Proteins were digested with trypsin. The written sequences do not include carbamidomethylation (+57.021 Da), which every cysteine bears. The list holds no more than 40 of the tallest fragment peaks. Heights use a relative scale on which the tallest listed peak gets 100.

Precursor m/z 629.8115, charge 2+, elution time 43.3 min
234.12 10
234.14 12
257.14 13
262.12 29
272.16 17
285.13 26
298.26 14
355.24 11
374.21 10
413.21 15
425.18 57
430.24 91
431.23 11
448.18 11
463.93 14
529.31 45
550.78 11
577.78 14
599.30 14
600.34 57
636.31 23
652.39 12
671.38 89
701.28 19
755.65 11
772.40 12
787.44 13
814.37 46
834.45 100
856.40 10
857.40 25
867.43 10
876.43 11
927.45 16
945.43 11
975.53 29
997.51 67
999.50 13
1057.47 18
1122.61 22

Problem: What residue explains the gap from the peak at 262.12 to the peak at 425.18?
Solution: A gap of 163.06 fits tyrosine (Y), residue mass 163.06.

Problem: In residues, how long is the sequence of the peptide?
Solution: Peptide length = 11 residues.

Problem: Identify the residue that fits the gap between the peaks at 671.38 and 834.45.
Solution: The observed gap, 163.07, agrees with the residue mass of tyrosine (Y), 163.06.

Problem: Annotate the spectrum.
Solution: 430.24 = y4 | 529.31 = y5 +V | 600.34 = y6 +A | 671.38 = y7 +A | 834.45 = y8 +Y | 997.51 = y9 +Y | 262.12 = b2 +NF | 425.18 = b3 +Y | 413.21 = y4-NH3 | 234.12 = a2

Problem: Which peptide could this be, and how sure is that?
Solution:
- NFYYAAVPSAR, confident, 99%

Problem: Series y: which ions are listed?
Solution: y4, y5, y6, y7, y8 and y9.

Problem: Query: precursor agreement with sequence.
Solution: theoretical_mz=629.8144; error=-4.6 ppm.

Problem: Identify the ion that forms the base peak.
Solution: Assignment for m/z 834.45: y8, i.e. the last 8 residues (YAAVPSAR), charge 1+.